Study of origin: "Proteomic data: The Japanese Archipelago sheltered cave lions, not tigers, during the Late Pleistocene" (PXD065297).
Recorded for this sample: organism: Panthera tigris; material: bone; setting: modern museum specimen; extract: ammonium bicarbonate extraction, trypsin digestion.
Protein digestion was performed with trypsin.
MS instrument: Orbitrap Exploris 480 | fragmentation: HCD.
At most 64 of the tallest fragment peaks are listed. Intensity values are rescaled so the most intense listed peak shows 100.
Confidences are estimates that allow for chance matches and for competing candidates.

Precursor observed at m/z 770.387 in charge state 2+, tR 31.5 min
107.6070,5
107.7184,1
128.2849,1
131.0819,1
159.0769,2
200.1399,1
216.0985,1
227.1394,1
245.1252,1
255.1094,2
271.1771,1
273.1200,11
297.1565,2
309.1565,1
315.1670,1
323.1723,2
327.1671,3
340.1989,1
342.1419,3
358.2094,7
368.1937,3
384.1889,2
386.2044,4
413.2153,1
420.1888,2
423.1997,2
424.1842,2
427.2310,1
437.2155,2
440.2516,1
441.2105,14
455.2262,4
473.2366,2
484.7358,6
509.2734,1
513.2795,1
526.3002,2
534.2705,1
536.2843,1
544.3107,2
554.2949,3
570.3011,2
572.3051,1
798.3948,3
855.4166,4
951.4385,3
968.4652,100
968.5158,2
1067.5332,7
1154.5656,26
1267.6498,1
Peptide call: SAGGISVP[+15.9949]GPMGPSGPR (confidence 95%)
Chemical formula: C64H106N20O22S
Calculated monoisotopic mass: 1538.7511 Da
Intensity explained: 78%
Residues whose order the peaks leave open: S1-A2, P10-M11, P13-R17
Peak labels: 513.2795 (y5), 570.3011 (y6), 798.3948 (y8), 855.4166 (y9), 968.4652 (y10), 484.7358 (y10²⁺), 1067.5332 (y11), 534.2705 (y11²⁺), 1154.5656 (y12), 1267.6498 (y13), 159.0769 (b2), 216.0985 (b3), 273.1200 (b4), 386.2044 (b5), 473.2366 (b6), 572.3051 (b7), 951.4385 (y10-NH3), 255.1094 (b4-H2O), 368.1937 (b5-H2O), 455.2262 (b6-H2O), 554.2949 (b7-H2O), 131.0819 (a2), 245.1252 (a4), 358.2094 (a5), 544.3107 (a7), 315.1670 (internal GGIS)